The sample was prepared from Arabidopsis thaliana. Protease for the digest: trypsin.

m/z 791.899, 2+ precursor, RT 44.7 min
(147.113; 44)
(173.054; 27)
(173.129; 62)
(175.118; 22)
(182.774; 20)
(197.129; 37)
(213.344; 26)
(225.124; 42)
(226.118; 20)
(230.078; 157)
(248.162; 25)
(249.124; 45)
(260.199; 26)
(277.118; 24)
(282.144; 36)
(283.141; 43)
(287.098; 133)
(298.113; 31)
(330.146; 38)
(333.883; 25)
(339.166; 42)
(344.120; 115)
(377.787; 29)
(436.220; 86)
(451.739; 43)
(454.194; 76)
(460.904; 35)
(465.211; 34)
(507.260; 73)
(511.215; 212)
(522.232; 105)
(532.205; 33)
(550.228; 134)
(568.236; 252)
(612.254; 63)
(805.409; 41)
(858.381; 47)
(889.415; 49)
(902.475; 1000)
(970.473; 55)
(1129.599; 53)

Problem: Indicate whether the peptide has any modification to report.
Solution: Reportable modification: yes; cyclisation to pyroglutamate on the N-terminus.

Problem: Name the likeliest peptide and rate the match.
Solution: [Gln->pyro-Glu]-QIGGDGGLPANLAGMTK (0.99)

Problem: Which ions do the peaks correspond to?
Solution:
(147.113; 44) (y1)
(173.054; 27) (int. GD)
(173.129; 62) (?)
(175.118; 22) (?)
(182.774; 20) (?)
(197.129; 37) (a2)
(213.344; 26) (?)
(225.124; 42) (b2)
(226.118; 20) (?)
(230.078; 157) (int. GGD)
(248.162; 25) (y2)
(249.124; 45) (?)
(260.199; 26) (?)
(277.118; 24) (?)
(282.144; 36) (b3)
(283.141; 43) (int. PAN)
(287.098; 133) (int. GGDG)
(298.113; 31) (?)
(330.146; 38) (?)
(333.883; 25) (?)
(339.166; 42) (b4)
(344.120; 115) (?)
(377.787; 29) (?)
(436.220; 86) (y4)
(451.739; 43) (y9++)
(454.194; 76) (b5)
(460.904; 35) (?)
(465.211; 34) (?)
(507.260; 73) (y5)
(511.215; 212) (b6)
(522.232; 105) (?)
(532.205; 33) (?)
(550.228; 134) (b7-H2O)
(568.236; 252) (b7)
(612.254; 63) (?)
(805.409; 41) (y8)
(858.381; 47) (?)
(889.415; 49) (?)
(902.475; 1000) (y9)
(970.473; 55) (?)
(1129.599; 53) (y12)

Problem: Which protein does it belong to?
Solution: ESP1 (AXX17_At1g68120, A0A178W8Y4), residues 5 to 21.

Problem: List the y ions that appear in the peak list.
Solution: y1, y2, y4, y5, y8, y9 and y12.

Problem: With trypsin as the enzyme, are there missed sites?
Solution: None.